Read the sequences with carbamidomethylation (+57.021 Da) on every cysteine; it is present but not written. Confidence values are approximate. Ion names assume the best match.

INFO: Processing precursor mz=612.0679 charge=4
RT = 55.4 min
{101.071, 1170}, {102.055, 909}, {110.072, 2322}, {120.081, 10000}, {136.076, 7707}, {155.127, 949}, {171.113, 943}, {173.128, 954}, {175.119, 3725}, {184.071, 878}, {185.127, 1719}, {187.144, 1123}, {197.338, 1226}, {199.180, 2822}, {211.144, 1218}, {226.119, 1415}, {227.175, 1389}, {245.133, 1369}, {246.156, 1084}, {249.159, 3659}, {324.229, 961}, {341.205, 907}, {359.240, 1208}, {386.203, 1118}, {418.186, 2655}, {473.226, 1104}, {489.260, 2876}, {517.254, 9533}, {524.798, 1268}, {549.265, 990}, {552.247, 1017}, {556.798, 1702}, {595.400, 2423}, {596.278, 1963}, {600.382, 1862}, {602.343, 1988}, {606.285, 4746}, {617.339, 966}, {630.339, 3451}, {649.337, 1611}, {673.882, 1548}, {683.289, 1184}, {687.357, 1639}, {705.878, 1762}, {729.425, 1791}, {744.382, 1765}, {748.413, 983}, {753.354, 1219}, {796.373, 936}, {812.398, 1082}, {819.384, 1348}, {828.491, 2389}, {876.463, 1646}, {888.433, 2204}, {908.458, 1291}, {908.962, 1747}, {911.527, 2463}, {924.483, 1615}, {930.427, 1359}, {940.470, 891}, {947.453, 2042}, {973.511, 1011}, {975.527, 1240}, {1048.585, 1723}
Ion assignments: [(101.071, "immonium Q"), (102.055, "immonium E"), (110.072, "immonium H"), (120.081, "immonium F"), (171.113, "internal IG"), (175.119, "y1"), (185.127, "internal LA"), (199.180, "internal LL-CO"), (227.175, "internal LL"), (246.156, "y2"), (359.240, "y3"), (418.186, "b3"), (489.260, "a4"), (517.254, "b4"), (524.798, "y9-CH4SO 2+"), (556.798, "y9 2+"), (600.382, "y5"), (602.343, "a5"), (617.339, "y11-CH4SO 2+"), (630.339, "b5"), (649.337, "y11 2+"), (673.882, "y12-CH4SO 2+"), (687.357, "b6"), (705.878, "y12 2+"), (729.425, "y6"), (744.382, "b7"), (828.491, "y7"), (876.463, "y17-CH4SO 2+"), (888.433, "b9"), (908.458, "y17 2+"), (908.962, "y17 2+ isotope"), (911.527, "y8-CH4SO"), (975.527, "y8"), (1048.585, "y9-CH4SO")]
ID: RCTVIGGSGFLGQHM[+15.9949]VEQLLAR (prob. 99%)
Error: +0.3 ppm; Precursor neutral mass: 2444.242 Da

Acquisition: The sample was prepared from Homo sapiens. Recorded for this sample: strain: HEK293; material: cells; extract: total proteome; method: SILAC labelling; fraction: 13. Proteins were cut into peptides with trypsin. Fragmentation by HCD.